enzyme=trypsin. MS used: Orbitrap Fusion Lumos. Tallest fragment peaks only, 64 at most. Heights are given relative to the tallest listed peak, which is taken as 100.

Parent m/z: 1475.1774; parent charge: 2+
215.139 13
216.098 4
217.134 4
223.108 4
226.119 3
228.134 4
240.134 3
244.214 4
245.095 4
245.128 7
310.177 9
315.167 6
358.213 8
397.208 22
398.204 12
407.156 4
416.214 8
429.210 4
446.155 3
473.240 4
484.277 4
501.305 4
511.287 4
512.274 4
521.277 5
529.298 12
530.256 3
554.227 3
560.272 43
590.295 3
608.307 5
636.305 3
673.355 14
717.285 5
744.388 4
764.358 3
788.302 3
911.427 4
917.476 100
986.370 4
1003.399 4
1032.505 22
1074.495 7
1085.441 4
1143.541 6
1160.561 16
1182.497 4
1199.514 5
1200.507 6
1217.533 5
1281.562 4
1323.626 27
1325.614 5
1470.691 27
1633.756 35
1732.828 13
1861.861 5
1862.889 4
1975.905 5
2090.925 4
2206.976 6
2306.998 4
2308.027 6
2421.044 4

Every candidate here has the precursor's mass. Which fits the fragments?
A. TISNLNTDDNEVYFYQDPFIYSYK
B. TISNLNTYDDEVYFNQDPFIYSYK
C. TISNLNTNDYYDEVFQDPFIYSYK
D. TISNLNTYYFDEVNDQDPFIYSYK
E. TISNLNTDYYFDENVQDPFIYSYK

TISNLNTDDNEVYFYQDPFIYSYK, candidate A. Series b and y, matched ions: 21 for A, 13 for B, 13 for C, 13 for D and 14 for E.

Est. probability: 99%
Ion assignments: y2 (310.177), y3 (397.208), y4 (560.272), y5 (673.355), y7 (917.476), y8 (1032.505), y9 (1160.561), y10 (1323.626), y11 (1470.691), y12 (1633.756), y13 (1732.828), y14 (1861.861), y15 (1975.905), y16 (2090.925), y18 (2306.998), y19 (2421.044), b2 (215.139), b4 (416.214), b5 (529.298), b7 (744.388), b11 (1217.533), y9-NH3 (1143.541), b4-H2O (398.204), b5-H2O (511.287), b5-NH3 (512.274), b11-H2O (1199.514), b11-NH3 (1200.507), a5 (501.305), int(NT) (216.098), int(PF-CO) (217.134), int(NL) (228.134), int(PF) (245.128), int(ISN) (315.167), int(PFI) (358.213), int(YQD) (407.156), int(SNLN) (429.210), int(NTDD) (446.155), int(DPFI) (473.240), int(PFIY) (521.277), int(FYQD) (554.227), int(PFIYS) (608.307)